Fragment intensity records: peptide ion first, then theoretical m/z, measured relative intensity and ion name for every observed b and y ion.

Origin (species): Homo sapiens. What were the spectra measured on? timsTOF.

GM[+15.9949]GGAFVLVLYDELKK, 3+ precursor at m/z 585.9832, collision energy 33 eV
{504.29, 50.0} [y8 2+]
{517.33, 97.5} [y4]
{610.37, 40.8} [y10 2+]
{632.36, 50.0} [y5]
{636.28, 64.2} [b7]
{683.90, 36.7} [y11 2+]
{749.37, 40.8} [b8]
{795.42, 100.0} [y6]
{805.42, 30.0} [b15 2+]
{848.43, 39.2} [b9]
{908.51, 40.0} [y7]
{1007.58, 93.3} [y8]
{1120.66, 67.5} [y9]
{1219.73, 15.8} [y10]

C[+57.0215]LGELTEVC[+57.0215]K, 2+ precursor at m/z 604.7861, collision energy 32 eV
{274.12, 25.7} [b2]
{331.14, 100.0} [b3]
{406.21, 72.4} [y3]
{460.19, 50.5} [b4]
{535.25, 73.3} [y4]
{573.27, 95.2} [b5]
{636.30, 50.5} [y5]
{674.32, 62.8} [b6]
{749.39, 58.1} [y6]
{878.43, 27.6} [y7]
{935.45, 76.2} [y8]
{1048.53, 30.5} [y9]

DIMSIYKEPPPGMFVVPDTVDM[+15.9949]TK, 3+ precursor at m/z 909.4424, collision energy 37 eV
{587.79, 100.0} [b10 2+]
{730.35, 61.7} [b13 2+]
{803.89, 46.7} [b14 2+]
{922.42, 69.1} [y8]
{980.48, 30.8} [b8]
{1077.53, 48.6} [b9]
{1120.56, 85.1} [y10]
{1267.62, 37.4} [y11]
{1552.74, 29.9} [y14]

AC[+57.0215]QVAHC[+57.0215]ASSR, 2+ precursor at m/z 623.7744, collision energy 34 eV
{360.13, 100.0} [b3]
{420.22, 22.3} [y4]
{580.25, 48.0} [y5]
{667.30, 14.3} [b6]
{717.31, 81.2} [y6]
{788.35, 26.9} [y7]
{887.42, 30.9} [y8]
{1015.47, 5.7} [y9]

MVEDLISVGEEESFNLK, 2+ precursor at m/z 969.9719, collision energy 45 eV
{475.19, 44.2} [b4]
{588.27, 100.0} [b5]
{701.35, 44.2} [b6]
{788.39, 27.2} [b7]
{887.45, 66.0} [b8]
{1052.49, 59.2} [y9]
{1151.56, 15.0} [y10]
{1238.59, 27.2} [y11]

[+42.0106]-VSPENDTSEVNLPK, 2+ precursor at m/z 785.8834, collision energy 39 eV
{326.17, 46.2} [b3]
{455.21, 100.0} [b4]
{785.33, 76.4} [b7]
{786.44, 31.2} [y7]
{1116.55, 23.1} [y10]
{1245.60, 34.9} [y11]

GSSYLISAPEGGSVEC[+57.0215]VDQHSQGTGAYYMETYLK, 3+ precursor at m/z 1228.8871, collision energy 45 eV
{508.24, 53.9} [b5]
{621.32, 36.9} [b6]
{708.36, 38.3} [b7]
{779.39, 57.5} [b8]
{784.39, 100.0} [y6]
{996.44, 51.1} [y17 2+]
{1005.49, 7.1} [b10]
{1453.63, 27.0} [y26 2+]
{1532.67, 32.6} [y28 2+]